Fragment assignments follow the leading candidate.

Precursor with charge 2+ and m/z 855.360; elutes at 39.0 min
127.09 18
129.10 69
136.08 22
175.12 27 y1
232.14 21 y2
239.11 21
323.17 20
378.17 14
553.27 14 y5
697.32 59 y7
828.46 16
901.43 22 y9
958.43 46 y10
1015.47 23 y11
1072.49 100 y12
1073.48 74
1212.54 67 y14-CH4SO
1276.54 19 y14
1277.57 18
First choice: TGAGM(ox)GM(ox)GGGGFGSSSFGR - 0.90
Theoretical neutral mass: 1708.6934 Da; Matched intensity: 59%; Source protein: Coatomer subunit delta (DPMN_076445, A0A9D3YJ31); Neutral mass: 1708.705 Da; Stretches of unproven order: T1-M5, G6-M7, G11-F12, G13-S14, S15-F17

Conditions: In terms of species, the sample is from Dreissena polymorpha. Enzyme used for proteolysis: trypsin. Acquisition instrument: Q Exactive HF.